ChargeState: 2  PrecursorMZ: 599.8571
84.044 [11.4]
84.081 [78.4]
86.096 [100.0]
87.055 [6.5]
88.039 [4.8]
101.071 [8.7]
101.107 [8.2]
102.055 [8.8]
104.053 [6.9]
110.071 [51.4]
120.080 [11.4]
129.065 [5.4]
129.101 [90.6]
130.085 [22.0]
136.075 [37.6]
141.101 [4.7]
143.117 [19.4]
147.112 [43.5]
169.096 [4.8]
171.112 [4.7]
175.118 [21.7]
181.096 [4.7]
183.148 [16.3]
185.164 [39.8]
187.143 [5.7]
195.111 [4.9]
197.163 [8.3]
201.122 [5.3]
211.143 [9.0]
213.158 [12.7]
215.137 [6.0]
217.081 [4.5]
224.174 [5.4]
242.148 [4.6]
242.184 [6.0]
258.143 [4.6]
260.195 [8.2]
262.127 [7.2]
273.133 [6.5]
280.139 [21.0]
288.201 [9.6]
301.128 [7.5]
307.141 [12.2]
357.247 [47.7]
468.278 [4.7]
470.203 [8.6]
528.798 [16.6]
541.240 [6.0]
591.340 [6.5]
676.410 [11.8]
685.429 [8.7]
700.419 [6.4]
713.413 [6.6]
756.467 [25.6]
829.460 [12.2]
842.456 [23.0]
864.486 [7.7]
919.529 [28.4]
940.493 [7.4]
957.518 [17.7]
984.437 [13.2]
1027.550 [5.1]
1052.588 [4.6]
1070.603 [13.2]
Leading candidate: KLQETLEPLK
Probability: 99%
Mods: none | Intensity explained: 52% | Neutral mass: 1197.700 Da | Order not fixed by the main ion series: T5-L6
Labelled peaks:
  147.112 y1
  260.195 y2
  357.247 y3
  700.419 y6
  829.460 y7
  957.518 y8
  1070.603 y9
  242.184 b2
  713.413 b6
  842.456 b7
  1052.588 b9
  129.101 y1-H2O
  130.085 y1-NH3
  468.278 y4-H2O
  940.493 y8-NH3
  224.174 b2-H2O
  101.107 a1
  591.340 parent-NH3++
  84.044 E-H2O immonium
  84.081 K-NH3 immonium
  86.096 L/I immonium
  101.071 Q immonium
  102.055 E immonium

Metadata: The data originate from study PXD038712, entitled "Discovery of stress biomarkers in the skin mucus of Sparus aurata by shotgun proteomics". The biological material was derived from Sparus aurata. Recorded for this sample: material: skin mucus; treatment: repeated net-handling. Peptides were generated by digestion with trypsin. For these measurements the instrument was Q Exactive.